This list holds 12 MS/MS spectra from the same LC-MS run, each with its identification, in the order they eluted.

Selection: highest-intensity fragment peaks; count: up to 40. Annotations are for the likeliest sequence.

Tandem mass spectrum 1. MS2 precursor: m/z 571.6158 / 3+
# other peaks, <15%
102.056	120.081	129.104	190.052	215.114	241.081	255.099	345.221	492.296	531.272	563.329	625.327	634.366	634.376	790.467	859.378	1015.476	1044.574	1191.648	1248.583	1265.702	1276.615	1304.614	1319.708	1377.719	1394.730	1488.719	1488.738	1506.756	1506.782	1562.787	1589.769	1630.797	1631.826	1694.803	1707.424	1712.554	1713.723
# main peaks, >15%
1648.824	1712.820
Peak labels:
102.056,Imm-E
120.081,Imm-F
190.052,b1
215.114,y2-NH3
255.099,b2-CH4SO
345.221,y3
492.296,y4
563.329,y5
634.366,y6
790.467,y7
1044.574,y9-NH3
1191.648,y10-NH3
1265.702,y11
1304.614,b11-CH4SO
1377.719,y12-NH3
1394.730,y12
1506.756,y13-NH3
1712.820,precursor
Possible peptides:
- [Acetyl]-M[Oxidation]EEGFRDRAAFIRG	confident
Formula: C73H113N23O23S
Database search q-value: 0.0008

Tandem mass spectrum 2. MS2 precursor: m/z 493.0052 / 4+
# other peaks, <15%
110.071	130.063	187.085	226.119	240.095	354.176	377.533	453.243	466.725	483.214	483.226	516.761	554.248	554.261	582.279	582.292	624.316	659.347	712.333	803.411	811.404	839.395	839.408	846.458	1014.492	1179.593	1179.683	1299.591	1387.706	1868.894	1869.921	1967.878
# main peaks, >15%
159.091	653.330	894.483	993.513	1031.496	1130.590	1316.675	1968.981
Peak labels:
110.071,Imm-H
159.091,Imm-W
226.119,int. PQ
354.176,int. PQQ
377.533,y9+++
453.243,b4
466.725,y7++
483.226,int. PQQE
554.261,int. PQQEA
582.292,b5
653.330,b6
803.411,y6
811.404,a7
839.408,b7
1014.492,y8-NH3
1031.496,y8
1130.590,y9
1316.675,y10
1387.706,y11
1869.921,y15
1968.981,precursor
Possible peptides:
- VPQQEAWVVERMGRFH	confident
Formula: C88H133N27O23S
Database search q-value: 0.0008

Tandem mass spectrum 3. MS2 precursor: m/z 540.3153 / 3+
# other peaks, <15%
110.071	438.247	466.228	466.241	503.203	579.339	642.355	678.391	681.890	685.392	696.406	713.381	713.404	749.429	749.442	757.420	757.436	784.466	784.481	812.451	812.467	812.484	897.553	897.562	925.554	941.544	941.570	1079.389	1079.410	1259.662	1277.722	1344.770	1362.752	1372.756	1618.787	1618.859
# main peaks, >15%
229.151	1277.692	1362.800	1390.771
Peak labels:
110.071,Imm-H
229.151,y2
438.247,a4
466.241,b4
678.391,b6
749.429,b7
757.420,y7
941.544,y9
1277.692,b12
1362.800,a13
1372.756,b13-H2O
1390.771,b13
Possible peptides:
- ITNHLVAIDRSGLPL	confident
Formula: C72H123N21O21
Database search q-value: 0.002

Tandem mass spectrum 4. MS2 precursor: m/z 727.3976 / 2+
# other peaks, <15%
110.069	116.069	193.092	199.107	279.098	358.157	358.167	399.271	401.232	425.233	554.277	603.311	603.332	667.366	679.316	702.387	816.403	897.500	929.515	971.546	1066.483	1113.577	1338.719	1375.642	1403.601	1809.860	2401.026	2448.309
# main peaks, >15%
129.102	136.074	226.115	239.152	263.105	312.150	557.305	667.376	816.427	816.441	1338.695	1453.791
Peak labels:
116.069,y1
358.167,y3
557.305,y5
897.500,b8
1338.719,b12
1453.791,precursor
Possible peptides:
- MPVDLELVAKQNP	probable
Formula: C64H108N16O20S
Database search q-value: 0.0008

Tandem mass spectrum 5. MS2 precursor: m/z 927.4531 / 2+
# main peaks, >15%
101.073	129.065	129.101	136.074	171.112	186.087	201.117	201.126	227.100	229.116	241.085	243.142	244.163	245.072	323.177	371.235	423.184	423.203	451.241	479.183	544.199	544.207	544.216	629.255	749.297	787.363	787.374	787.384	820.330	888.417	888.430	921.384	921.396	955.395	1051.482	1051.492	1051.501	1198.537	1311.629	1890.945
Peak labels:
101.073,Imm-Q
129.101,y1-H2O
136.074,Imm-Y
201.126,a2
229.116,b2
244.163,y2
544.207,int. PEMAD
787.363,y7
888.417,y8
1051.482,y9
1198.537,y10
1311.629,y11
Possible peptides:
- VEGQELFYTPEMADPK	probable
Formula: C83H124N18O28S
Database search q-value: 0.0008

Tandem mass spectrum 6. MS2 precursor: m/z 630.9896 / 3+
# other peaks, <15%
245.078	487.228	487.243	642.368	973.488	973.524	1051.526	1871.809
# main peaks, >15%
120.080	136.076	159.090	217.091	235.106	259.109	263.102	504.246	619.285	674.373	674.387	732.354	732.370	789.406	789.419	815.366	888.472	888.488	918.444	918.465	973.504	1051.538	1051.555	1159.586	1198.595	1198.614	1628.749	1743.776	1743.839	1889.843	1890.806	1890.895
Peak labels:
136.076,Imm-Y
159.090,Imm-W
487.228,y4-NH3
504.246,y4
619.285,y5
732.370,y6
888.472,y14++
918.444,y7
973.504,b8
1159.586,b9
Possible peptides:
- DPLDKQLYWIDSRQN	probable
Formula: C84H127N23O27
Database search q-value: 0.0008

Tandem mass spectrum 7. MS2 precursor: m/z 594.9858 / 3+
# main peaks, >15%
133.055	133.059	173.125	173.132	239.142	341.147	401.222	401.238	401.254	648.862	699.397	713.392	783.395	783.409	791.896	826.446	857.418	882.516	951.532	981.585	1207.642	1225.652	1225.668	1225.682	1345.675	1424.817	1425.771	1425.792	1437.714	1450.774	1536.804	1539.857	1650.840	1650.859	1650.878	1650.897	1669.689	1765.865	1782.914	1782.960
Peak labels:
133.059,y1
173.125,a2
341.147,y3-NH3
648.862,b11++
713.392,b12++
783.395,y13-NH3++
791.896,y13++
951.532,b8-H2O
1425.771,b12
1650.878,b14
1782.914,precursor
Possible peptides:
- TVFDKLKHLVDEPQN	probable
Formula: C80H127N21O25
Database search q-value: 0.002

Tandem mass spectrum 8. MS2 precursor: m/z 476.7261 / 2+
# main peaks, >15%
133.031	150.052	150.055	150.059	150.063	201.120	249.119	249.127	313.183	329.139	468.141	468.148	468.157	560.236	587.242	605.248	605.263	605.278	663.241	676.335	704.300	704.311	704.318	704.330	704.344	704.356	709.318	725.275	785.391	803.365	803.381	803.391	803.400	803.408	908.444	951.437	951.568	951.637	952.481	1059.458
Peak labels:
150.059,y1
201.120,a2
249.127,y2
313.183,int. GGVV
587.242,b6-H2O
605.263,b6
676.335,a7
704.330,b7
785.391,b8-H2O
803.391,b8
Possible peptides:
- VEFDGGVVM	probable
Formula: C42H65N9O14S
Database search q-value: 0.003

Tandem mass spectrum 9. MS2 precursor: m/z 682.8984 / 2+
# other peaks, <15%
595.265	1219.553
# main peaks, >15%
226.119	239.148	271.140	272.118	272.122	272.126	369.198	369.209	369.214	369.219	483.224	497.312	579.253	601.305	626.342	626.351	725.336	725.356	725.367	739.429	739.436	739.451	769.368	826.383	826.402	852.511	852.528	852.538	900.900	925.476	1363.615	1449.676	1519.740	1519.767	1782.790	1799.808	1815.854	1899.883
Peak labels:
272.126,b3
369.214,y4
497.312,y5
626.351,b6
739.436,b7
852.511,y8
Possible peptides:
- GDVIQIIEKPPVG	confident
Formula: C62H105N15O19
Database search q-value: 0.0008

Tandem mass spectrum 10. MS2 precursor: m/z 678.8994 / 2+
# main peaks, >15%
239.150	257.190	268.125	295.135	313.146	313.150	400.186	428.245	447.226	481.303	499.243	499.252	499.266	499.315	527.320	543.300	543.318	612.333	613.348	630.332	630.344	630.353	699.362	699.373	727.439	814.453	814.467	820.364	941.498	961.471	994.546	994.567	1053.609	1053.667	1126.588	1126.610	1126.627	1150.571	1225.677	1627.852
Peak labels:
295.135,int. PTN-H2O
313.150,int. PTN
400.186,int. SPTN
428.245,b4
527.320,b5
543.318,y5
612.333,y6-H2O
613.348,b12++
630.344,y6
727.439,b7
814.467,b8
994.567,b10-H2O
1126.610,b11
1225.677,b12
Possible peptides:
- DIKAVSISPTNVI	confident
Formula: C60H105N15O20
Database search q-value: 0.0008

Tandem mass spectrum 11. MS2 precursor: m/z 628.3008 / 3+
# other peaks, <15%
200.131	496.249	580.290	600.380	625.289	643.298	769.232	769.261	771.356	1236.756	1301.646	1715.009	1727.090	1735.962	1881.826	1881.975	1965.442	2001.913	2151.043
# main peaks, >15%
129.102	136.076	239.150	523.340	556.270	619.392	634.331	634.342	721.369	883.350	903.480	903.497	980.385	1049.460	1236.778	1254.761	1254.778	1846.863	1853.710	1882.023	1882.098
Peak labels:
136.076,Imm-Y
496.249,b5-H2O
625.289,b6-H2O
634.342,y6
643.298,b6
721.369,y7
771.356,b7
1049.460,b9
Possible peptides:
- DPSTLEQYDLSSLAKSE	probable
Formula: C80H127N19O33
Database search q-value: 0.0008

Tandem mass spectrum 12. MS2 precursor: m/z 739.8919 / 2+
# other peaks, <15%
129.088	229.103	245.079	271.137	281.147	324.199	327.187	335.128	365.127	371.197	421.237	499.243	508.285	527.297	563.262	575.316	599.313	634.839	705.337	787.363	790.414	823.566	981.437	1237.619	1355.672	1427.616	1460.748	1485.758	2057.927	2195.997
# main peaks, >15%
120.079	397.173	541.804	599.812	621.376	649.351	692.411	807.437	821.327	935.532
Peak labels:
120.079,Imm-F
281.147,y2
371.197,int. DALA
397.173,b4
508.285,y4
541.804,y9++
599.313,y10++
599.812,b11++
621.376,y5
634.839,y11++
649.351,b12++
692.411,y6
787.363,b7
790.414,y7-NH3
807.437,y7
935.532,y8
Possible peptides:
- [Gln->pyro-Glu]-QVADFKDALARVY	confident
Formula: C68H103N17O20
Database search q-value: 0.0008

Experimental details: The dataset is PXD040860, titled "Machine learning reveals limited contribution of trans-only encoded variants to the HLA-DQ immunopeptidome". Organism of origin: Homo sapiens. The sample: run type: fraction series; strain: IHW09061; material: HLA-homozygous B lymphoblastoid cells; medium: RPMI with 15% fetal bovine serum and sodium pyruvate; extract: HLA-DQ-bound peptides (SPVL3 antibody affinity eluate); fraction: RP-HPLC fraction 22. The spectra come from peptides that were not subjected to protease digestion. The measurements were made on TripleTOF 5600.